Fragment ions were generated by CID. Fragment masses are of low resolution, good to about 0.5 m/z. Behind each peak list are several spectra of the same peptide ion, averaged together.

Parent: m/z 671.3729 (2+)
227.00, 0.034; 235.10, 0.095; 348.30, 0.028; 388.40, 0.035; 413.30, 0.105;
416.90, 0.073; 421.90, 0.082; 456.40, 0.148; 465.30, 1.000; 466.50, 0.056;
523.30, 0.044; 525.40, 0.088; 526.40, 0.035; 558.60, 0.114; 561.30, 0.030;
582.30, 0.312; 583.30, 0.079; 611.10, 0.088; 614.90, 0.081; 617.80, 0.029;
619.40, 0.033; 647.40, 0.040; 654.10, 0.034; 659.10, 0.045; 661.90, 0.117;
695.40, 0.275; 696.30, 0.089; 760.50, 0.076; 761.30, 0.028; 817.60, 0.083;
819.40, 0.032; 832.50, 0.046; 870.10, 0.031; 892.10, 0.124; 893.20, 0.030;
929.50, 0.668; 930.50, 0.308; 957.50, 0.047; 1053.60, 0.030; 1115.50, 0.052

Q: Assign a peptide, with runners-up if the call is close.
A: LLADPHLGHVNR
Match confidence: very high, 99%

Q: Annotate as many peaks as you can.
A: y6(2+) 348.30, y3 388.40, b4 413.30, y7(2+) 416.90, y8(2+) 465.30, y4 525.40, y4 M+1 526.40, y10(2+) 558.60, y5 582.30, y5 M+1 583.30, y11(2+) 614.90, a6 619.40, b6 647.40, y6 695.40, y6 M+1 696.30, b7 760.50, b8 817.60, y7 832.50, y8 929.50, y8 M+1 930.50, b10 1053.60, y10 1115.50

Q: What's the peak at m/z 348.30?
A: Assignment for m/z 348.30: y6(2+), i.e. the last 6 residues (LGHVNR), charge 2+.

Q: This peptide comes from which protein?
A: Lysophospholipase L2 (pldB, P07000), residues 98 to 109.